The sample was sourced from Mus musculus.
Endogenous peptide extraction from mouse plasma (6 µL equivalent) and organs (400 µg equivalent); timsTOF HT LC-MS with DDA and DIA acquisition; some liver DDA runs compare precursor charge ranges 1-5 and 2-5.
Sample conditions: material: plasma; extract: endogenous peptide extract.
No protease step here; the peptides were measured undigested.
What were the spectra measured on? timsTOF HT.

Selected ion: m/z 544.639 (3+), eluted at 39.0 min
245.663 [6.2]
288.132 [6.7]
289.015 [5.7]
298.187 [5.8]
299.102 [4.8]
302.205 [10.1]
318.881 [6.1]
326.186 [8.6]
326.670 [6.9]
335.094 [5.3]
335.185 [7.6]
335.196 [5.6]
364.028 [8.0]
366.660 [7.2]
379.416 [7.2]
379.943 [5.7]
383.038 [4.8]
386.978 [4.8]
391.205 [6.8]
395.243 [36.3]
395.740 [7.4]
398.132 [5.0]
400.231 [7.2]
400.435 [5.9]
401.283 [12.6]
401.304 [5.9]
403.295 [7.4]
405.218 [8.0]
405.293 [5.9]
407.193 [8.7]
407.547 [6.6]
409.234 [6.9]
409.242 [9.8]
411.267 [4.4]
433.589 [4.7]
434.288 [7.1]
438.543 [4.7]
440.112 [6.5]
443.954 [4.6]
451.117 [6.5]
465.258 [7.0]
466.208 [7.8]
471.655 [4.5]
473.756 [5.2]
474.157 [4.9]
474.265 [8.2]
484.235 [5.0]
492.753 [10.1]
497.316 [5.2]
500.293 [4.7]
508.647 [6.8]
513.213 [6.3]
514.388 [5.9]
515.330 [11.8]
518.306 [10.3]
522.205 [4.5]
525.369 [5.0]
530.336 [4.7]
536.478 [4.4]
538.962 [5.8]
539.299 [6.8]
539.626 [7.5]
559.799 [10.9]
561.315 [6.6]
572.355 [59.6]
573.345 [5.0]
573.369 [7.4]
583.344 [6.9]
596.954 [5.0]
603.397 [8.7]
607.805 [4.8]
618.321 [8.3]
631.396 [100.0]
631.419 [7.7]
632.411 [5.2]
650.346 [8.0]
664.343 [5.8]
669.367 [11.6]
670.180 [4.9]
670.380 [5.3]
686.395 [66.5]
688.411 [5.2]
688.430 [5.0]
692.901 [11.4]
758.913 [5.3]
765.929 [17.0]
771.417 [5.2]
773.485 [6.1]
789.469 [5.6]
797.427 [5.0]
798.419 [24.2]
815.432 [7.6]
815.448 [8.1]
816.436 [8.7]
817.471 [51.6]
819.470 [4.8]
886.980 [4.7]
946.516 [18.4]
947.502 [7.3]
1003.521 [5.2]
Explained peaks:
631.396  b5
686.395  y6
572.355  y5
817.471  b6
798.419  y7-NH3
946.516  b7
765.929  y12^2
401.283  y3
515.330  y4
669.367  y6-NH3
518.306  b4
492.753  y8-NH3^2
409.242  b6^2
603.397  a5
405.218  b3
335.185  y6-NH3^2
815.432  y7
400.231  b6-H2O^2
539.299  precursor-NH3^3 iso1
538.962  precursor-NH3^3
664.343  b11-NH3^2
473.756  b7^2
497.316  y4-H2O
797.427  y7-H2O
607.805  b10-NH3^2
500.293  b4-H2O
Suggested sequence: TFRLLWENGNLLR [very high, 99%]
Elemental formula: C75H118N22O19
Calculated monoisotopic mass: 1630.8944 Da
Matched intensity: 49%
Bond coverage: 9 of 12
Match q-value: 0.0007